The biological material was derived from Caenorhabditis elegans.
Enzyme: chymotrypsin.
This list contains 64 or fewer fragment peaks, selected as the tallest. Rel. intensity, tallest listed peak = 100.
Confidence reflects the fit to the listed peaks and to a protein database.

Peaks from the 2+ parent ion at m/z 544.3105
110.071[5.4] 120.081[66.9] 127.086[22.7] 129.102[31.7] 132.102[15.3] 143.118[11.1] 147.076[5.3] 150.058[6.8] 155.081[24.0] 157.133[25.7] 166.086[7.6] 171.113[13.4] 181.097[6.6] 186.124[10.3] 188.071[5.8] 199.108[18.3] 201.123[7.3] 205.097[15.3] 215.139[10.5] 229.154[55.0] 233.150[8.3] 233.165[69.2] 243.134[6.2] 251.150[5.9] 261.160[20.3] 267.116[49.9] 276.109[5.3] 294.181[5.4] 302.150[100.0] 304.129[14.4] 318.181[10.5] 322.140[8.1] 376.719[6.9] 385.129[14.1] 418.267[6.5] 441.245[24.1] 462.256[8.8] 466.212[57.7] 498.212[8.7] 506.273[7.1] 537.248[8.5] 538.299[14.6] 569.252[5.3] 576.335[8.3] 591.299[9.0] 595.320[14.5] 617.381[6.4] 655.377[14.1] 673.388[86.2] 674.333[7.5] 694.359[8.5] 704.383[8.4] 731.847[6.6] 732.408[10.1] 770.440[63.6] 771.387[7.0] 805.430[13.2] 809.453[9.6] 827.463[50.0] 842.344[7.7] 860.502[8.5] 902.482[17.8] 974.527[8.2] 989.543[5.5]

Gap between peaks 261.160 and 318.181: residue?
It works out to 57.021, which fits glycine (G) (residue mass 57.021).

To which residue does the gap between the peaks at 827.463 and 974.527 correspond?
A gap of 147.064 fits phenylalanine (F), residue mass 147.068.

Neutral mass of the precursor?
The expression (m/z − 1.00728) × 2 evaluates to 1086.606 Da.

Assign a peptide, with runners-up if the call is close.
LFGPPGTGKTL
Confidence: 0.99

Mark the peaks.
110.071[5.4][unassigned] 120.081[66.9][imm. F] 127.086[22.7][unassigned] 129.102[31.7][unassigned] 132.102[15.3][y1+] 143.118[11.1][unassigned] 147.076[5.3][unassigned] 150.058[6.8][unassigned] 155.081[24.0][unassigned] 157.133[25.7][unassigned] 166.086[7.6][unassigned] 171.113[13.4][unassigned] 181.097[6.6][unassigned] 186.124[10.3][unassigned] 188.071[5.8][unassigned] 199.108[18.3][unassigned] 201.123[7.3][unassigned] 205.097[15.3][unassigned] 215.139[10.5][y2-H2O+] 229.154[55.0][unassigned] 233.150[8.3][y2+] 233.165[69.2][a2+] 243.134[6.2][unassigned] 251.150[5.9][unassigned] 261.160[20.3][b2+] 267.116[49.9][unassigned] 276.109[5.3][unassigned] 294.181[5.4][unassigned] 302.150[100.0][FGP internal] 304.129[14.4][unassigned] 318.181[10.5][b3+] 322.140[8.1][unassigned] 376.719[6.9][y8-H2O++] 385.129[14.1][unassigned] 418.267[6.5][y4+] 441.245[24.1][PGTGK internal] 462.256[8.8][unassigned] 466.212[57.7][unassigned] 498.212[8.7][unassigned] 506.273[7.1][unassigned] 537.248[8.5][unassigned] 538.299[14.6][PPGTGK internal] 569.252[5.3][unassigned] 576.335[8.3][y6+] 591.299[9.0][unassigned] 595.320[14.5][unassigned] 617.381[6.4][unassigned] 655.377[14.1][y7-H2O+] 673.388[86.2][y7+] 674.333[7.5][unassigned] 694.359[8.5][unassigned] 704.383[8.4][unassigned] 731.847[6.6][unassigned] 732.408[10.1][unassigned] 770.440[63.6][y8+] 771.387[7.0][unassigned] 805.430[13.2][unassigned] 809.453[9.6][y9-H2O+] 827.463[50.0][y9+] 842.344[7.7][unassigned] 860.502[8.5][unassigned] 902.482[17.8][unassigned] 974.527[8.2][y10+] 989.543[5.5][unassigned]

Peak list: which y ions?
y1, y2, y4, y6, y7, y8, y9 and y10.

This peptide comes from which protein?
Probable 26S proteasome regulatory subunit 10B (rpt-4, O17071), residues 189 to 199; number of other genes with the same peptide: 4.

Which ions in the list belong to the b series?
b2 and b3.

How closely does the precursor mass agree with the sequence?
Computed m/z 544.3109, giving -0.8 ppm error.